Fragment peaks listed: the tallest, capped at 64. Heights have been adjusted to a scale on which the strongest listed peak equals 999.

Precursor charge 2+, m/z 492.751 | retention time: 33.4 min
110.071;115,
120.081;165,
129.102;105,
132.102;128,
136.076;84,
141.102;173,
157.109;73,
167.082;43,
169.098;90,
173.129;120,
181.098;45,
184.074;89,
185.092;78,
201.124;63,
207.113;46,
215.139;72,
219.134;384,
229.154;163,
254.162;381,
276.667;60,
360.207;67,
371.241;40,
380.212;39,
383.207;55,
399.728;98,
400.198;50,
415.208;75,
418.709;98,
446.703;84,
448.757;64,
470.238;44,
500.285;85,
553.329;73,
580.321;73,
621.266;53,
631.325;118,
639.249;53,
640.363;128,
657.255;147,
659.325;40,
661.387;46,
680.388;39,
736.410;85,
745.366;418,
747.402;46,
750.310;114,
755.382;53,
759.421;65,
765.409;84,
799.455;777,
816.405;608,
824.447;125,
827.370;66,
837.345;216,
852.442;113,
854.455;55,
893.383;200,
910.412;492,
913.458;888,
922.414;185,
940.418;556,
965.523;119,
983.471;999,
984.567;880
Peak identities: 913.458 = y8, 816.405 = y7, 745.366 = y6, 141.102 = a2, 631.325 = y5, 169.098 = b2, 500.285 = y4, 215.139 = y2, 383.207 = internal-ERP, 371.241 = y3
Sequences that fit:
- APANMERPV (99%)
Calculated mass: 983.4859 Da
Explained intensity: 23%
Source protein: Abl interactor 1 (ABI1, Q8IZP0)
Species: Homo sapiens
Neutral mass: 983.487 Da
Order not shown by the fragments: P8-V9

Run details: Sample organism: Homo sapiens. Sample conditions: material: primary tumor tissue (colon); clinical group: colorectal adenocarcinoma; extract: HLA class I peptides (W6/32 immunoprecipitation). Data were acquired on peptides that had not been treated with a protease. The measurements were made on Orbitrap Ascend.